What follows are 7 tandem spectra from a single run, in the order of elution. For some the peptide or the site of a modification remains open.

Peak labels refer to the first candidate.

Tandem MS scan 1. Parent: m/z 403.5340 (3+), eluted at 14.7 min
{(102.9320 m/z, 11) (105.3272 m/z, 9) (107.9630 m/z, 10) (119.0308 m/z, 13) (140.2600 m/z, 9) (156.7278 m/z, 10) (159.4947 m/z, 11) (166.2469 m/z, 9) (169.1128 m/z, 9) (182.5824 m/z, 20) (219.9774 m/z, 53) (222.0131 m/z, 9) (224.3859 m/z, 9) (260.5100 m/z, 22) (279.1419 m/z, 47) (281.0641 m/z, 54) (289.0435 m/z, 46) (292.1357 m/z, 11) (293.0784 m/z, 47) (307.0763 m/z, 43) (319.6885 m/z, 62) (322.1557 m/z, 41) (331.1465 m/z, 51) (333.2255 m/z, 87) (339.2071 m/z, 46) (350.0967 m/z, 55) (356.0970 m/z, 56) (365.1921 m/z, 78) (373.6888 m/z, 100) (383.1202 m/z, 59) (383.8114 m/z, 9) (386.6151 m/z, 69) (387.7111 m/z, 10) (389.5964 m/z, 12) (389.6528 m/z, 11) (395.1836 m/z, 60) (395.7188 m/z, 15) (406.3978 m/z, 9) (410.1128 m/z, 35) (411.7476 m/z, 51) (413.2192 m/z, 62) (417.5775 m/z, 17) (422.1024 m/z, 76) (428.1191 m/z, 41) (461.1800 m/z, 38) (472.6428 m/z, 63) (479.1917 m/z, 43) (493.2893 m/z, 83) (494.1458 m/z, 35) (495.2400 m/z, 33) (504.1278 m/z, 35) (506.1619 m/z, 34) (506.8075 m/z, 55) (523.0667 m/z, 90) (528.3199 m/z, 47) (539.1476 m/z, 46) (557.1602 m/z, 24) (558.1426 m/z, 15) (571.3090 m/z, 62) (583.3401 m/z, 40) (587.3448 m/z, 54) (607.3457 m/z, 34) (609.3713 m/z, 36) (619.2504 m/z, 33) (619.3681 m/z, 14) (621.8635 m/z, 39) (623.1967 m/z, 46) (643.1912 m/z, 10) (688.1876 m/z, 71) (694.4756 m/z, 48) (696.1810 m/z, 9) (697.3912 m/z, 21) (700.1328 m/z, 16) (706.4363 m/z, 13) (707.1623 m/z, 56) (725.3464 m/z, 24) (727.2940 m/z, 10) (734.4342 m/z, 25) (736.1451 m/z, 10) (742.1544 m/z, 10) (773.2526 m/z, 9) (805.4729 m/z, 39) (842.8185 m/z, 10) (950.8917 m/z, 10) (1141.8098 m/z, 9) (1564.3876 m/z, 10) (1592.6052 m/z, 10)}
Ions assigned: none
Hits: not identified

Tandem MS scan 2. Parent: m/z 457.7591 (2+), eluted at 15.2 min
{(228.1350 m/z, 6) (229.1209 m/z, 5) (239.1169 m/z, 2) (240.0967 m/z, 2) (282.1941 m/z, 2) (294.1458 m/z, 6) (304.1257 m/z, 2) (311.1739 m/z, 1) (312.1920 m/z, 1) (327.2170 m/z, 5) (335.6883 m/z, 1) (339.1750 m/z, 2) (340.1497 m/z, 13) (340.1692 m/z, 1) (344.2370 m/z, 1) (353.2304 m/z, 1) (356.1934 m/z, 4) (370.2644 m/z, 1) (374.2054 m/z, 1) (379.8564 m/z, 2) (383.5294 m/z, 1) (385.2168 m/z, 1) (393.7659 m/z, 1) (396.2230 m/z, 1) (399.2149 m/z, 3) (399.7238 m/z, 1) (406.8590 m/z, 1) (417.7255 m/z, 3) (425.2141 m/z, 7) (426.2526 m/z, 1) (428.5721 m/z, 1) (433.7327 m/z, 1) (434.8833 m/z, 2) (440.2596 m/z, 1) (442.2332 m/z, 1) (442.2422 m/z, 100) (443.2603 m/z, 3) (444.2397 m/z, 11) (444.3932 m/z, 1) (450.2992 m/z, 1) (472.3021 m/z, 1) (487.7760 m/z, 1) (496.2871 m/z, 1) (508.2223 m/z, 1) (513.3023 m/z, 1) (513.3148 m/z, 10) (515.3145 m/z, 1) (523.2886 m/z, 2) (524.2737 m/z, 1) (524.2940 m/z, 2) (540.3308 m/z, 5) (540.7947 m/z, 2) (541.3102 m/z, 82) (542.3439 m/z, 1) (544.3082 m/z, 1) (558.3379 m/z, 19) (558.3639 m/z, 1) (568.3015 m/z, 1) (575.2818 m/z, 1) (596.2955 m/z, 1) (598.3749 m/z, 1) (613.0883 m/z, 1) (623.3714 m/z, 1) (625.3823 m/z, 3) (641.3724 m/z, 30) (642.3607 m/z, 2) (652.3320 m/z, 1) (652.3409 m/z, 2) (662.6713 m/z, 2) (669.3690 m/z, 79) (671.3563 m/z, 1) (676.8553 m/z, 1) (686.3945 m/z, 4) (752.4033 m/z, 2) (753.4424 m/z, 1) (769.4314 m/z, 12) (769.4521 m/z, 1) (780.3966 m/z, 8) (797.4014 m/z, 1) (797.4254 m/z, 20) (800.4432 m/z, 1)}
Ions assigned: y2-H2O at 228.1350 | y2-NH3 at 229.1209 | b3 at 327.2170 | y3-H2O at 356.1934 | y3 at 374.2054 | b7^2 at 399.2149 | b4-NH3 at 425.2141 | b4 at 442.2422 | a5 at 513.3148 | b5-H2O at 523.2886 | b5-NH3 at 524.2737 | b5 at 541.3102 | a6 at 641.3724 | b6-NH3 at 652.3409 | b6 at 669.3690 | a7 at 769.4314 | b7-NH3 at 780.3966 | b7 at 797.4254
Hits:
* RGIDVQQV	high
Elemental formula: C38H67N13O13

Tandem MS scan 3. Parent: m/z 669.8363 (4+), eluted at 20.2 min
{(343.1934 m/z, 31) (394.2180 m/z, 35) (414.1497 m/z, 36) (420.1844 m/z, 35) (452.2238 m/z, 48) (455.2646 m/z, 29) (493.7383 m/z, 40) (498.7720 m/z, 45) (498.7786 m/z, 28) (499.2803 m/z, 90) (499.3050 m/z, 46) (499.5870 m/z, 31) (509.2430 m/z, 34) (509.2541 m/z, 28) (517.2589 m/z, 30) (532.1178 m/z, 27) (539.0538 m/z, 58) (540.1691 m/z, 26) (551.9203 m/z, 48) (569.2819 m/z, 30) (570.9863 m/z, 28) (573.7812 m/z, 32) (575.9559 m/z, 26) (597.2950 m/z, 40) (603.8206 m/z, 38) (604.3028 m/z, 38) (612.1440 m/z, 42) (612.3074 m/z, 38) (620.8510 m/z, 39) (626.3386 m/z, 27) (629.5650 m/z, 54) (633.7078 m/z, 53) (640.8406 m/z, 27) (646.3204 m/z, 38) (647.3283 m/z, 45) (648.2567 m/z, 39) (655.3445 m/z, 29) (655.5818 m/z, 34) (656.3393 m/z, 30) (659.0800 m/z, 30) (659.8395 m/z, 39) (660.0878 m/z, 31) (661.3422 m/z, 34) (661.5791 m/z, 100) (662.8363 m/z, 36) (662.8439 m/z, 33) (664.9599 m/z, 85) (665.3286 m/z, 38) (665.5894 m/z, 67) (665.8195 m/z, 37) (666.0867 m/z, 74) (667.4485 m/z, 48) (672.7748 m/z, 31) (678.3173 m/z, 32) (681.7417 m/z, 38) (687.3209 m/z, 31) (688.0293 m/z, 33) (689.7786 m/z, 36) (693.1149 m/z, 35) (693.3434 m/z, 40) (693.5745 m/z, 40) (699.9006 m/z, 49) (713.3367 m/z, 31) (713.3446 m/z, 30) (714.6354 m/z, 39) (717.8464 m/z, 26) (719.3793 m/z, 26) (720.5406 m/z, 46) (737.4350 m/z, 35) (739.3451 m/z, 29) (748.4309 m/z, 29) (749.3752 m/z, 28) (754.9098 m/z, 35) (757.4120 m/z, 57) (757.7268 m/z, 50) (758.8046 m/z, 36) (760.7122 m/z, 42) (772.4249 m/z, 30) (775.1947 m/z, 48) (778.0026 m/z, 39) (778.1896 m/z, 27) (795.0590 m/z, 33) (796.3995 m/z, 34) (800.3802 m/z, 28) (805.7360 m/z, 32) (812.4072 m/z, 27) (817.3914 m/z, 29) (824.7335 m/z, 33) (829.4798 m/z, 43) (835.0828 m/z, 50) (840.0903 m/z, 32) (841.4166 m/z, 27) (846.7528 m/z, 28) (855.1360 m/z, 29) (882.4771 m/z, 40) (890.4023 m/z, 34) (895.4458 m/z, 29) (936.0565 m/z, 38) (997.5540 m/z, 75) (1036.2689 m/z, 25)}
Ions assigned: none
Hits: not identified

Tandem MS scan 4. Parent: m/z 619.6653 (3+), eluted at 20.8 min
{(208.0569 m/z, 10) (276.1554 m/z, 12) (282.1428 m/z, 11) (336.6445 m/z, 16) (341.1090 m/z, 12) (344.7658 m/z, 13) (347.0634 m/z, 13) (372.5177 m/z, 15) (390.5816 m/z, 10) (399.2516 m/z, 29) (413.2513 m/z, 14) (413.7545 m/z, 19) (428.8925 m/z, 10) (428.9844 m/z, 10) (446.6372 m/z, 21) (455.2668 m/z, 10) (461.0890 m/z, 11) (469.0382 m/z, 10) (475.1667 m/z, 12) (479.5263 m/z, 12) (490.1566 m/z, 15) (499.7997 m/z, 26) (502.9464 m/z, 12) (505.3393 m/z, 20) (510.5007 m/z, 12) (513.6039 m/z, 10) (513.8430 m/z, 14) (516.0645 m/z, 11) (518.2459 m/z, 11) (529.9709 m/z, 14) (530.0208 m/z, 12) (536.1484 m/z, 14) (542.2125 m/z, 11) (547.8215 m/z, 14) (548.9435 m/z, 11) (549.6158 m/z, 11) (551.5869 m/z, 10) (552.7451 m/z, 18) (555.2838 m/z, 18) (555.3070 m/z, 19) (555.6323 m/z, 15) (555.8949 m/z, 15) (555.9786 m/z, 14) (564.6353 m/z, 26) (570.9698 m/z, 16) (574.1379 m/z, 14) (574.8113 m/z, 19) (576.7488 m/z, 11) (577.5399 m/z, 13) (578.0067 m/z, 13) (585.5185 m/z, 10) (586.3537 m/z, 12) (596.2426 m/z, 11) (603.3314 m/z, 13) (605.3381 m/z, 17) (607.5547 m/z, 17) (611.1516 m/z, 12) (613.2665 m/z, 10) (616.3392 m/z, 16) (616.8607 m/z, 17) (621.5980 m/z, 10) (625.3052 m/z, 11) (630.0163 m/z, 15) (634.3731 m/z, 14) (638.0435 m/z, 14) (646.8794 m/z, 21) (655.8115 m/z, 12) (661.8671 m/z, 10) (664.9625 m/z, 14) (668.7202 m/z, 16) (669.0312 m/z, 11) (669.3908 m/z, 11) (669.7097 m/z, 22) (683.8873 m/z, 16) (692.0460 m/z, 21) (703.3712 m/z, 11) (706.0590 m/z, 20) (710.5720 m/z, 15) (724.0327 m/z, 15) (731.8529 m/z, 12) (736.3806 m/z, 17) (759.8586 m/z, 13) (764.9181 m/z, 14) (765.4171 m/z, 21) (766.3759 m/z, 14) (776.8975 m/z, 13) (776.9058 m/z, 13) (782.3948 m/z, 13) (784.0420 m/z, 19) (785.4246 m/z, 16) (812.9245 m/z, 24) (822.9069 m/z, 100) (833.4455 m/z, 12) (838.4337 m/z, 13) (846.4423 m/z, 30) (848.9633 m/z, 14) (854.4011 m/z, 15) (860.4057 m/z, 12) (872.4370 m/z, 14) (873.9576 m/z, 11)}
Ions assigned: b7^2 at 413.2513 | b10^2 at 547.8215 | y13^3 at 548.9435 | b11-H2O^2 at 616.8607 | b13^2 at 764.9181 | b13^2+i at 765.4171 | y13^2 at 822.9069 | b14^2 at 846.4423 | y6 at 860.4057 | y14^2 at 872.4370
Hits:
* LVKDRNVATPRDYYF	high
Elemental formula: C85H129N23O24

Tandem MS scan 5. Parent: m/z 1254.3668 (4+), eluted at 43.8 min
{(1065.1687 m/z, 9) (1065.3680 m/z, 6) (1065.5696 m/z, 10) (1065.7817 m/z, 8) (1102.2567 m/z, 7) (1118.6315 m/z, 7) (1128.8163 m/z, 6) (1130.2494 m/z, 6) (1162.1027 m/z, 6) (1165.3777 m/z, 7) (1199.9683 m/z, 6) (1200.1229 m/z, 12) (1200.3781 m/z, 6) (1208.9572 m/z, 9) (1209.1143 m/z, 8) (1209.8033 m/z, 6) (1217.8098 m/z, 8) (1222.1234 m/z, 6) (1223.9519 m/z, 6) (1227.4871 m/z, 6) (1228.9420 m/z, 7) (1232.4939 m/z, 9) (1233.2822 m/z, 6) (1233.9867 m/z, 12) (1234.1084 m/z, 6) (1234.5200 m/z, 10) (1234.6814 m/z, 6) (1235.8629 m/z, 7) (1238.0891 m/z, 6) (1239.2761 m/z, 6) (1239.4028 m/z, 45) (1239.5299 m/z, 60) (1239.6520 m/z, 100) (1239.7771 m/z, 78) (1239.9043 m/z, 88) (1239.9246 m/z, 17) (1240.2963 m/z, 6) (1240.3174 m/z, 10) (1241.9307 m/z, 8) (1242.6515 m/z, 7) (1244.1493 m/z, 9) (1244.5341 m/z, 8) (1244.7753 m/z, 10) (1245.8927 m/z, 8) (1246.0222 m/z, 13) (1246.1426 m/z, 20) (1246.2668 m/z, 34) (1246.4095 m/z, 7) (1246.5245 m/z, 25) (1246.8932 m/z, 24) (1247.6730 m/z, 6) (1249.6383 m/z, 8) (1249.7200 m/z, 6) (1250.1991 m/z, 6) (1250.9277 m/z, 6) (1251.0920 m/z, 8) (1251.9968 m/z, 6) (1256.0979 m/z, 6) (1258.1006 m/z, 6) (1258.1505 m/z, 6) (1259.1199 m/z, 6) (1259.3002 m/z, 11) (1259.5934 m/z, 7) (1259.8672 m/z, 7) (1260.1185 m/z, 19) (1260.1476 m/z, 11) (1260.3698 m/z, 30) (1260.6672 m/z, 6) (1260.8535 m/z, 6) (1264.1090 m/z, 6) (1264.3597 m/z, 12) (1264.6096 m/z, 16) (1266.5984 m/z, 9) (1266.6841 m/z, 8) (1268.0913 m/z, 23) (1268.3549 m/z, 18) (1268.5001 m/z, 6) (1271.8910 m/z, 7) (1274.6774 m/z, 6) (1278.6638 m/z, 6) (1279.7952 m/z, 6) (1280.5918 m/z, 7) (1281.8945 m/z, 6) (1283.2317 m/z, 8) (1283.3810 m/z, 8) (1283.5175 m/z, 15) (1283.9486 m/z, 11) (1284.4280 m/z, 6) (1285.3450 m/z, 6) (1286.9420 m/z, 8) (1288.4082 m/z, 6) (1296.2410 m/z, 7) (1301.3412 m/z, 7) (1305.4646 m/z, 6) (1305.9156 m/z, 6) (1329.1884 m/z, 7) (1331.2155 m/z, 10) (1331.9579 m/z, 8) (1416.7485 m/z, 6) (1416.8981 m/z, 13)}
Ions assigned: none
Hits: no reliable match

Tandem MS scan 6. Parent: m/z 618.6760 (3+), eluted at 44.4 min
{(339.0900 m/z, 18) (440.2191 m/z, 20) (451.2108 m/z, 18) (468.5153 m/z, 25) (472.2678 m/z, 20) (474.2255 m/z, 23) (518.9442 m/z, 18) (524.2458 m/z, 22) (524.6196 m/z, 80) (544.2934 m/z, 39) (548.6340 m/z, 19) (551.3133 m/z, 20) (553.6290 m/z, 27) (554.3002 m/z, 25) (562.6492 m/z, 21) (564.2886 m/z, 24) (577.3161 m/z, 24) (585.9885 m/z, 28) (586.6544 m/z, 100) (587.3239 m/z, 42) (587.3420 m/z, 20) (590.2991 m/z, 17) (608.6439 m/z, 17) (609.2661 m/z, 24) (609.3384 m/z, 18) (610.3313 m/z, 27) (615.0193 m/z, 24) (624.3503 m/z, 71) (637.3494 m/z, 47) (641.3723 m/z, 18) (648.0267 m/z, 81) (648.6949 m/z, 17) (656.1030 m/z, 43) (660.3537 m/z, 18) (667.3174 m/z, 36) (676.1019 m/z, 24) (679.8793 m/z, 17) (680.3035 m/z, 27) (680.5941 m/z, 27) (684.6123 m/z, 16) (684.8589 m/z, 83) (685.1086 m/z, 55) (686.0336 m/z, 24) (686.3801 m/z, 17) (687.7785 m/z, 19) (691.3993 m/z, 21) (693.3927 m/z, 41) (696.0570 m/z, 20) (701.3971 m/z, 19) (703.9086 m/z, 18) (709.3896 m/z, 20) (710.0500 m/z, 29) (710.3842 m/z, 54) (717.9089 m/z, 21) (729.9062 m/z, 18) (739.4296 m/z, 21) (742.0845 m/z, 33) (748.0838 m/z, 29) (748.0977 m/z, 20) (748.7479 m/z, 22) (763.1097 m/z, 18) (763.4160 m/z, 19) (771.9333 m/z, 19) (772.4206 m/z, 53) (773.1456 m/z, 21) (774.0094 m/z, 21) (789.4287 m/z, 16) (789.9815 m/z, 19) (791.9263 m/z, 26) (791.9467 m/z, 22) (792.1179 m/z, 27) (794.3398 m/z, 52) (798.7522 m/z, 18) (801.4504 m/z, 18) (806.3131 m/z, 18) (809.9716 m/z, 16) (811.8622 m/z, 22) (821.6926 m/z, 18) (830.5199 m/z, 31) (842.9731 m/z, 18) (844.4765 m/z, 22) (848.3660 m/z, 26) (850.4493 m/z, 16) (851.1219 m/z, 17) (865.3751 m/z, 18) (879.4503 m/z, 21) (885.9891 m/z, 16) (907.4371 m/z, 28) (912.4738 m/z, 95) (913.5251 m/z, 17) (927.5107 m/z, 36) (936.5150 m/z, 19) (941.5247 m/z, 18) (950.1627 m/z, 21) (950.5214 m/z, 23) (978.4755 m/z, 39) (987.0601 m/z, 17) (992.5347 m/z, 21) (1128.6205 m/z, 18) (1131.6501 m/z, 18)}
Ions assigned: b4 at 474.2255 | y6 at 637.3494 | b6 at 686.3801 | prec^2 at 927.5107 | b9 at 941.5247
Hits:
* WLSSVIPGTLYIASIFS	low

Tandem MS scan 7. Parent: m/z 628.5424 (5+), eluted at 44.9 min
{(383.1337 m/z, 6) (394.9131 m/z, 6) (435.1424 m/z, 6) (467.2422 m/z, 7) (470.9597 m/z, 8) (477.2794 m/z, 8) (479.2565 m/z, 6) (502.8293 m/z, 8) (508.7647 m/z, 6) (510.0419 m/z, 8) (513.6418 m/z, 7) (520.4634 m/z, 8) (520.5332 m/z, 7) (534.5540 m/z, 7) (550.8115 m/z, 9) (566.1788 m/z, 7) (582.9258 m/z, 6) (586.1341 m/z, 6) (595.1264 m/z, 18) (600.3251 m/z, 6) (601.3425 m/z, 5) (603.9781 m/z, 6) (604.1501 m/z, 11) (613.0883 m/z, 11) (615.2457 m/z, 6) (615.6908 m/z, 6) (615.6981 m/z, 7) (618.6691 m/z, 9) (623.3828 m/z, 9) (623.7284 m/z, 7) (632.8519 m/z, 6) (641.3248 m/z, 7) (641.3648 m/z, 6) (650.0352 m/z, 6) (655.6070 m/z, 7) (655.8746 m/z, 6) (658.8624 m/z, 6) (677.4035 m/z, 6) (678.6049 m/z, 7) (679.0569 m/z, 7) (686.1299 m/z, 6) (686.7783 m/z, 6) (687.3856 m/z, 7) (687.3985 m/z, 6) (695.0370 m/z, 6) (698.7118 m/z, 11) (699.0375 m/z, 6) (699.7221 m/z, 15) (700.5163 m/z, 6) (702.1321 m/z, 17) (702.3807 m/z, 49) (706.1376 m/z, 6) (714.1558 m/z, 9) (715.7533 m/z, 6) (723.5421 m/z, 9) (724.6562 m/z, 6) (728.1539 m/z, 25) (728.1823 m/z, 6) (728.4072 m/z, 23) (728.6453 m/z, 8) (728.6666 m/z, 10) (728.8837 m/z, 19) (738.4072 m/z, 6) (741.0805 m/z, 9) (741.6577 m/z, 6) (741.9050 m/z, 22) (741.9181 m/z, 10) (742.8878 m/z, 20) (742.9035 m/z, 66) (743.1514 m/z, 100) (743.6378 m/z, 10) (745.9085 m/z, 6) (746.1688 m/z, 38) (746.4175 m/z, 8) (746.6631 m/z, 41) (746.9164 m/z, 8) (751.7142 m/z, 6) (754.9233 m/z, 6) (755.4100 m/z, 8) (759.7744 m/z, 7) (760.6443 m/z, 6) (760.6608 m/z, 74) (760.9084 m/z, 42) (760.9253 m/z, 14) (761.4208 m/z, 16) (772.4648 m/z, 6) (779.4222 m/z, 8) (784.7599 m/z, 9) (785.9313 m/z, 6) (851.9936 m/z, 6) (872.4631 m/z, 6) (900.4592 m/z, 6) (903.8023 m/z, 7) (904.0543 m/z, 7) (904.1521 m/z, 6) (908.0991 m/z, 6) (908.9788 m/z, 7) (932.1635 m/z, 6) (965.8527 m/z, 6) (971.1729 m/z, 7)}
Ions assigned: none
Hits: unknown

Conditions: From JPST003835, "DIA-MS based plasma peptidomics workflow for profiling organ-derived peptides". Organism of origin: Mus musculus. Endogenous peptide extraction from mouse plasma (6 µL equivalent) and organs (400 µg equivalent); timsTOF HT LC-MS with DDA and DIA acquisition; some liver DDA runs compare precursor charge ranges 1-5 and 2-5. Sample conditions: material: liver; extract: endogenous peptide extract. These are peptides measured without any protease digest. Note that the instrument was timsTOF HT.